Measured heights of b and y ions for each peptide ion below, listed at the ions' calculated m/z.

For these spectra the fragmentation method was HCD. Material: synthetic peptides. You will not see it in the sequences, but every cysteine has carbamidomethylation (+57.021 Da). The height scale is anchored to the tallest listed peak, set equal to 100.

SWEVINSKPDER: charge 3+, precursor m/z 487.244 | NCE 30
175.119	19	y1
258.624	4	y4²⁺
274.119	63	b2
304.162	52	y2
322.672	1	y5²⁺
366.188	5	y6²⁺
403.161	11	b3
419.188	4	y3
423.209	33	y7²⁺
479.751	61	y8²⁺
502.230	1	b4
516.241	91	y4
529.285	39	y9²⁺
593.807	100	y10²⁺
644.336	16	y5
686.846	4	y11²⁺
731.368	32	y6
845.411	51	y7
958.495	25	y8
1057.564	1	y9

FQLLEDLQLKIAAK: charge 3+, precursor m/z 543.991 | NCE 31
147.113	29	y1
218.150	5	y2
276.134	75	b2
289.187	8	y3
389.218	18	b3
402.271	13	y4
442.800	6	y8²⁺
530.366	9	y5
564.835	28	y10²⁺
621.377	58	y11²⁺
643.450	13	y6
677.919	100	y12²⁺
741.948	8	y13²⁺
742.430	7	b13²⁺
771.509	13	y7
884.593	7	y8
999.620	8	y9
1128.662	19	y10
1241.746	7	y11

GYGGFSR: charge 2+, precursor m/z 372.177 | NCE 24
175.119	2	y1
221.092	11	b2
233.624	1	y4²⁺
262.135	1	y5²⁺
262.151	2	y2
278.114	2	b3
335.135	1	b4
343.666	3	y6²⁺
409.219	3	y3
466.241	8	y4
523.262	100	y5
686.326	1	y6

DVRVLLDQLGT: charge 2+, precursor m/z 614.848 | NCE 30
120.066	10	y1
177.087	17	y2
215.103	3	b2
290.171	5	y3
292.182	1	b5²⁺
348.724	3	b6²⁺
371.204	7	b3
406.237	15	b7²⁺
418.230	1	y4
470.267	18	b8²⁺
470.272	18	b4
526.809	5	b9²⁺
533.257	1	y5
583.356	25	b5
646.341	1	y6
696.440	37	b6
811.467	41	b7
939.526	100	b8
1014.594	1	y9
1052.610	31	b9
1109.631	6	b10